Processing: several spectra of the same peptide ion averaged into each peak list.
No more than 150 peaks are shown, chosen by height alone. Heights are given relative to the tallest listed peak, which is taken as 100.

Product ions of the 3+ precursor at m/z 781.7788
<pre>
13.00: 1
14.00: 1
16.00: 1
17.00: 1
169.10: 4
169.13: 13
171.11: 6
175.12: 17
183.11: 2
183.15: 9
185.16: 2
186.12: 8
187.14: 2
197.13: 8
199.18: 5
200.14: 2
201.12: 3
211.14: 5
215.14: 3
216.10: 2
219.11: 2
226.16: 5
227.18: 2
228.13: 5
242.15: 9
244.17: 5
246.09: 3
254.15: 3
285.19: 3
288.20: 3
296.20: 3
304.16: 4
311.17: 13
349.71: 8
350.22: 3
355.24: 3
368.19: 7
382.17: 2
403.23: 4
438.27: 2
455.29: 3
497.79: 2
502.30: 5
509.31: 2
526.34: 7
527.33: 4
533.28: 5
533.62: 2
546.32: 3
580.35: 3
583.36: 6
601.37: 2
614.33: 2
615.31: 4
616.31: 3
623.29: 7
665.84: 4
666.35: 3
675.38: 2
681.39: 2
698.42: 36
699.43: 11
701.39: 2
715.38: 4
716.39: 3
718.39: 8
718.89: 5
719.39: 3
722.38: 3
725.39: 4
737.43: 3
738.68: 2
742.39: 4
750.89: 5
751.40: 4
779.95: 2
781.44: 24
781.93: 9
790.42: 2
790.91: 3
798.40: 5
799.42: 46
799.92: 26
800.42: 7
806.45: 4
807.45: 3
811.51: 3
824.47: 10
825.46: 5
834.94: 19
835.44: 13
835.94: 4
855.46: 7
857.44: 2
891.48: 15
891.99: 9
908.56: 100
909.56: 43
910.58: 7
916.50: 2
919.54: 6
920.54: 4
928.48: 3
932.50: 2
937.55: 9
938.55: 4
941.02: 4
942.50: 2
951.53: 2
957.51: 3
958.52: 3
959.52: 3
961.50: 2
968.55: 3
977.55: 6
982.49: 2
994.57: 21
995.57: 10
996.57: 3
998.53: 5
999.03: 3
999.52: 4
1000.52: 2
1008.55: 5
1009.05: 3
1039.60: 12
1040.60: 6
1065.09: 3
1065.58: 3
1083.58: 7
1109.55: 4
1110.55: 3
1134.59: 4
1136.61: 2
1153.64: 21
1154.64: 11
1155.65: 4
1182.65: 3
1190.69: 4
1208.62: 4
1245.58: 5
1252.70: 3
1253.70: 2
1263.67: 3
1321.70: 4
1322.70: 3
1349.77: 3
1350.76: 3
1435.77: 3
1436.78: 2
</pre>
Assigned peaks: 175.12 [y(1) +R]; 403.23 [y(3) +ID]; 502.30 [y(4) +V]; 601.37 [y(5) +V]; 698.42 [y(6) +P]; 349.71 [y(6)(2+)]; 811.51 [y(7) +I]; 908.56 [y(8) +P]; 1039.60 [y(9) +M]; 1153.64 [y(10) +N]; 1252.70 [y(11) +V]; 1349.77 [y(12) +P]; 675.38 [y(12)(2+)]; 228.13 [b(2) +(cam)-AV]; 455.29 [b(4) +VK]; 526.34 [b(5) +A]; 583.36 [b(6) +G]; 737.43 [b(8) +PG]; 824.47 [b(9) +S]; 937.55 [b(10) +L]; 994.57 [b(11) +G]; 497.79 [b(11)(2+)]; 546.32 [b(12)(2+) +P]; 1190.69 [b(13) +V]; 1435.77 [b(15) +NM]; 718.39 [b(15)(2+)]; 681.39 [y(6)-17]; 1136.61 [y(10)-17]; 438.27 [b(4)-17]; 509.31 [b(5)-17]; 806.45 [b(9)-18]; 919.54 [b(10)-18]; 977.55 [b(11)-17]; 200.14 [a(2)]; 909.56 [a(10)]; 169.13 [int(PV-28)]; 171.11 [int(LG)]; 183.11 [int(SL-18)]; 183.15 [int(PI-28)]; 197.13 [int(PV)]; 201.12 [int(SL)]; 211.14 [int(PI)]; 246.09 [int(NM)]; 254.15 [int(GPV)]; 296.20 [int(PVV)]; 311.17 [int(PVN)]; 368.19 [int(GPVN)]; 350.22 [y(6)(2+) iso1]; 699.43 [y(6) iso1]; 718.89 [b(15)(2+) iso1]; 719.39 [b(15)(2+) iso2]; 807.45 [b(9)-18 iso1]; 825.46 [b(9) iso1]; 920.54 [b(10)-18 iso1]; 938.55 [b(10) iso1]; 995.57 [b(11) iso1]; 996.57 [b(11) iso2]; 1040.60 [y(9) iso1]; 1154.64 [y(10) iso1]; 1155.65 [y(10) iso2]; 1253.70 [y(11) iso1]; 1350.76 [y(12) iso1]; 1436.78 [b(15) iso1]
What it could be:
1. (cam)-AVVKAGPGSLGPVNMPIPVVIDR (95%)
Modifications: carbamidomethylation on the N-terminus
Elemental formula: C105H179N29O29S
Monoisotopic mass: 2342.3144 Da
Taxon: Escherichia coli
Order not fixed by the main ion series: A1-V2, V3-K4, P7-G8, I21-D22

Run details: The sample comes from Escherichia coli. The fragmentation method was HCD.